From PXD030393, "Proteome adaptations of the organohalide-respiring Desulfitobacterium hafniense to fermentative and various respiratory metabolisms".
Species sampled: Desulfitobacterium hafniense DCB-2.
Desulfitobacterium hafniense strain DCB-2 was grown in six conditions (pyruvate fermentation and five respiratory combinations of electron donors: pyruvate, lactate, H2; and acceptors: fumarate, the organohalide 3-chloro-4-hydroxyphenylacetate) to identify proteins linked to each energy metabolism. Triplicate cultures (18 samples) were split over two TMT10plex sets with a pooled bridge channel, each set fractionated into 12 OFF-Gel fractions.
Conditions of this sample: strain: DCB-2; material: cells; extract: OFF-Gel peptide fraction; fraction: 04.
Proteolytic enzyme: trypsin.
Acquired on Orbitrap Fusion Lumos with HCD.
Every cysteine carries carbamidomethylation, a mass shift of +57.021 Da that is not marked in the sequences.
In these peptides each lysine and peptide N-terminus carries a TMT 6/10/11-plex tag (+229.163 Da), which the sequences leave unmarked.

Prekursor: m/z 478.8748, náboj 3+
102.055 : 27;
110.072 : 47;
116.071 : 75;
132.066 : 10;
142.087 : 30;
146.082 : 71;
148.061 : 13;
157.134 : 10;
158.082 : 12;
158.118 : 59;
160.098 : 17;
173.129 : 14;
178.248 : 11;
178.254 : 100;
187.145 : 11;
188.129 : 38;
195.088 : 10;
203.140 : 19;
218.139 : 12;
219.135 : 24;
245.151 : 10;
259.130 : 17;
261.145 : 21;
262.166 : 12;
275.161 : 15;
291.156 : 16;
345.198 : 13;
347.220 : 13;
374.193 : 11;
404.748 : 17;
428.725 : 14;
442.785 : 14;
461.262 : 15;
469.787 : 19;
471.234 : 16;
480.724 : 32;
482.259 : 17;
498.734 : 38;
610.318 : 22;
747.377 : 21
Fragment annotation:
imm E: 102.055
imm H: 110.072
y1: 148.061
b1: 345.198
b4++: 374.193
b6++: 471.234
b2: 482.259
b3: 610.318
b4: 747.377
Leading candidate: DHQHHGECGE (confidence 80%)
Precursor neutral mass: 1433.603 Da